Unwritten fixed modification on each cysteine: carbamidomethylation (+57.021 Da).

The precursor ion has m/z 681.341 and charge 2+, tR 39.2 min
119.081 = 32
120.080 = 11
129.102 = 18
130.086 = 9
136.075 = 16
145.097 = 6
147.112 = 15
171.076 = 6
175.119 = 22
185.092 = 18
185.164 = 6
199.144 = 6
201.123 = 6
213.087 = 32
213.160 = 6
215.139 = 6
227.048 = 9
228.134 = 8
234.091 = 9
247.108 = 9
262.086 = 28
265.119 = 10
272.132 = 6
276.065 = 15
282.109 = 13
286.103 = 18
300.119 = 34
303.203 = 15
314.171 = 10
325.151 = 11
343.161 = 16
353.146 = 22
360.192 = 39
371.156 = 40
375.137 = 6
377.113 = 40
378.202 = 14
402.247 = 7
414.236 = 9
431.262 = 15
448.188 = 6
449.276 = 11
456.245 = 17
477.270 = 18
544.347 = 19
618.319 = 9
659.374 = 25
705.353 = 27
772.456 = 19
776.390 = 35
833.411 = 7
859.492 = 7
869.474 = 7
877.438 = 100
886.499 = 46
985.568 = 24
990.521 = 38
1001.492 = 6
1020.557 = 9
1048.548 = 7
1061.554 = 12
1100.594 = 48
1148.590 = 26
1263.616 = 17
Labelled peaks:
- 147.11: y1
- 303.20: y3
- 431.26: y4
- 544.35: y5
- 659.37: y6
- 772.46: y7
- 886.50: y8
- 985.57: y9
- 1100.59: y10
- 262.09: b2
- 377.11: b3
- 129.10: y1-H2O
- 130.09: y1-NH3
- 414.24: y4-NH3
- 869.47: y8-NH3
- 234.09: a2
- 343.16: int. NLD
- 456.25: int. NLDI
Candidate sequences:
  TCDVNLDIQGVK | 99%
Modified residues: only the fixed ones
Formula: C56H96N16O21S
Calculated mass: 1360.6657 Da
Matched intensity: 33%
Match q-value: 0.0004
Measured neutral mass: 1360.667 Da

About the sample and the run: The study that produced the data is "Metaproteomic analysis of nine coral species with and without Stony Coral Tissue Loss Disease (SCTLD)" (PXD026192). Enzyme: trypsin. Source instrument: Orbitrap Fusion Lumos.